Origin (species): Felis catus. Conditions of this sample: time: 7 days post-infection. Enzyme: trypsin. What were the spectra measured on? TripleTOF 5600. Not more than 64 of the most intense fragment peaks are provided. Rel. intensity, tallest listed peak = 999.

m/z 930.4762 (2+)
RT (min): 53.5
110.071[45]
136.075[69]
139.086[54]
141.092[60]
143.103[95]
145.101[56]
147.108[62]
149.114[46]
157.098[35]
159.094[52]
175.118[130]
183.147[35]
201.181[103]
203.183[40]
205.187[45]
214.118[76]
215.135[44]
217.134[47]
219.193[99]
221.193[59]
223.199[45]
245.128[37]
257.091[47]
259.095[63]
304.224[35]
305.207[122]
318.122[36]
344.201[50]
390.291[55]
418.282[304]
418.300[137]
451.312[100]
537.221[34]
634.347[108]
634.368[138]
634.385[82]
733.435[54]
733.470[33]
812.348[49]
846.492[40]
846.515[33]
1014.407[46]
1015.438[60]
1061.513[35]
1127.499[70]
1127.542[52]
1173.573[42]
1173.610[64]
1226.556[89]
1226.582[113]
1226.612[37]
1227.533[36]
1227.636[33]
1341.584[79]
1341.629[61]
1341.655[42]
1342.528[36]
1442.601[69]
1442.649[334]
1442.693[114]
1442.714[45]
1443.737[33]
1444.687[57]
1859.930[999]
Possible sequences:
* [iTRAQ8plex]-ITDVIMAFQAMC[Carbamidomethyl]R, confident, 99%
Modifications: an iTRAQ 8-plex tag on the N-terminus and carbamidomethylation on C12; Cleavages seen: 8 of 12; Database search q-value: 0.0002; Observed mass: 1858.938 Da
Fragment ions: 175.118: y1 | 318.122: y2-NH3 | 418.300: b1 | 537.221: y4 | 634.368: b3 | 733.435: b4 | 812.348: y6 | 846.515: b5 | 1014.407: y8 | 1127.499: y9 | 1226.582: y10 | 1341.629: y11 | 1442.649: y12 | 1859.930: precursor